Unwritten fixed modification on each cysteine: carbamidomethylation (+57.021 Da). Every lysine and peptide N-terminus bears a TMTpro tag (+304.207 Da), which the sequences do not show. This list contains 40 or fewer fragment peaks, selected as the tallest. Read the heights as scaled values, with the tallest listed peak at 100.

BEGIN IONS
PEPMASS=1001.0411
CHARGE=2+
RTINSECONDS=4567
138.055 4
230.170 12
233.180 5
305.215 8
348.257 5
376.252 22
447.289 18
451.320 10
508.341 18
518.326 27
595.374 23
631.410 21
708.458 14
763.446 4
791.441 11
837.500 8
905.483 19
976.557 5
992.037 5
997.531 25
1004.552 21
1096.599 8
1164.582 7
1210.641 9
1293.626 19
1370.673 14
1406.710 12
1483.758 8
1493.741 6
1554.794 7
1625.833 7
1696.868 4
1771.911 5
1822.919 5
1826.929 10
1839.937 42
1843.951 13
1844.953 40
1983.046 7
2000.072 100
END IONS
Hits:
1. AAALCNVCELSGK: 0.99
PTMs: only the fixed ones; Calculated monoisotopic mass: 2000.0680 Da; Mass error: -0.2 ppm; Share of listed intensity explained: 60%; Backbone bonds with an ion: 12 of 12; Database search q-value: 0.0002; Protein match: Trafficking protein particle complex subunit 11 (Trappc11, D3ZHI8); Taxon: Rattus norvegicus
What each peak is: 451.32 -> y1, 508.34 -> y2, 595.37 -> y3, 708.46 -> y4, 837.50 -> y5, 997.53 -> y6, 1096.60 -> y7, 1210.64 -> y8, 1370.67 -> y9, 1483.76 -> y10, 1554.79 -> y11, 1625.83 -> y12, 376.25 -> b1, 447.29 -> b2, 518.33 -> b3, 631.41 -> b4, 791.44 -> b5, 905.48 -> b6, 1004.55 -> b7, 1164.58 -> b8, 1293.63 -> b9, 1406.71 -> b10, 1493.74 -> b11, 348.26 -> a1, 763.45 -> a5, 976.56 -> a7, 992.04 -> parent-H2O^2, 305.22 -> intact tag

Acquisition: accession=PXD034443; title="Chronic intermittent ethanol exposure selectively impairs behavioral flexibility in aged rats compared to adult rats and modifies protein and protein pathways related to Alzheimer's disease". Sample source (organism): Rattus norvegicus. The sample: material: hippocampus; time: young adult (8 weeks old at start); tmt mix: ethanol gavage and water gavage rats; fraction: 7. The proteins had been digested by trypsin. Instrument of acquisition: Q Exactive HF.